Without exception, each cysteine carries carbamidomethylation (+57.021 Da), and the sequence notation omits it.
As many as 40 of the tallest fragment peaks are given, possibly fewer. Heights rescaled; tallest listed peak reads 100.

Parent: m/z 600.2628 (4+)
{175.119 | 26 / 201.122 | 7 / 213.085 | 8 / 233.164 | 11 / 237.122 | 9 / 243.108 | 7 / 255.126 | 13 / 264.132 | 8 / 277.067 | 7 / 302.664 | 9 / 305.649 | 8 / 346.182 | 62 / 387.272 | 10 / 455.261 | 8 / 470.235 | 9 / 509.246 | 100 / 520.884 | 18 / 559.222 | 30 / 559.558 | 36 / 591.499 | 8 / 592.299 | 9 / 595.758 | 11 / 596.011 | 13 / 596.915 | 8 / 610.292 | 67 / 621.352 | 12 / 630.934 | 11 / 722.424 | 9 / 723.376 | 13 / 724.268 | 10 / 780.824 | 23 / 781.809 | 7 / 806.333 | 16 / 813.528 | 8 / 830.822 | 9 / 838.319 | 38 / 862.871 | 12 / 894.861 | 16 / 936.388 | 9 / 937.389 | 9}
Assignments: y1 at 175.119, y3 at 346.182, y4 at 509.246, y4++ at 255.126, y5 at 610.292, y5++ at 305.649, y6 at 723.376, b13++ at 780.824, b16-H2O++ at 936.388, p-H2O++++ at 595.758, p-H2O++++ M+1 at 596.011
Best match: KP[Oxidation]GMFFNPEESELDLTYGNR + a calcium ion in place of two protons (+37.947 Da) (site open) (long shot); or KPGM[Oxidation]FFNPEESELDLTYGNR with a calcium ion in place of two protons (+37.947 Da) (unlocalised) (long shot)
Same sequence; the site is what is uncertain.
Neutral mass: 2397.022 Da

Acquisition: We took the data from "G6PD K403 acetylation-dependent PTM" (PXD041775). Sample origin: Homo sapiens. Sample conditions: strain: HEK293T; material: immunoprecipitated Flag-tagged G6PD (gel band); extract: anti-Flag immunoprecipitation, in-gel tryptic digest. The proteins were cleaved with trypsin. The spectra come from Q Exactive, and fragmentation was by HCD.